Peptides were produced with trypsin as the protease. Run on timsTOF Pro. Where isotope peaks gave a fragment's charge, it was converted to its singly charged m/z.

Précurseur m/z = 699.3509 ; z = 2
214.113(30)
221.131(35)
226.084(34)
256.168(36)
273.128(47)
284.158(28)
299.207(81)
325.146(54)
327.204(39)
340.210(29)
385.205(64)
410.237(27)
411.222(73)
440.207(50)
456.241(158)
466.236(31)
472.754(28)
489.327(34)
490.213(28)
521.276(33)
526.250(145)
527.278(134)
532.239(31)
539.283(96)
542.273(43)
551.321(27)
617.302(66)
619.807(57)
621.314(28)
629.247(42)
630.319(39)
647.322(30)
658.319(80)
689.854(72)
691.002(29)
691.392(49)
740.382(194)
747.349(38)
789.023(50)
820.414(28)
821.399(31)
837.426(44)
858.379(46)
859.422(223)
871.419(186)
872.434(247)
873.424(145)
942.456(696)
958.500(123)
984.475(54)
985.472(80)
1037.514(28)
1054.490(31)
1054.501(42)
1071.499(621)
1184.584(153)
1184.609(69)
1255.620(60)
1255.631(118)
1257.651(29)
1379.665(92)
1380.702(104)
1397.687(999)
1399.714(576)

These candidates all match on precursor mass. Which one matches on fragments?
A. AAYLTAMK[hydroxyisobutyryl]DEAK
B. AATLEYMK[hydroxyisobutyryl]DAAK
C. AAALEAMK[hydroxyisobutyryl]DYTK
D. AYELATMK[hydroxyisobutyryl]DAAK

Candidate C: AAALEAMK[hydroxyisobutyryl]DYTK. The b and y ion matches total 2 for A, 1 for B, 12 for C and 0 for D.

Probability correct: 0.90
Fragment matches:
y3 411.222
y4 526.250
y5 740.382
y6 871.419
y7 942.456
y8 1071.499
y9 1184.584
y10 1255.620
b4 327.204
b5 456.241
b6 527.278
b7 658.319
y10-NH3++ 619.807
a4 299.207
precursor 1397.687
int AALE 385.205
int AMK[hydroxyisobutyryl]D 532.239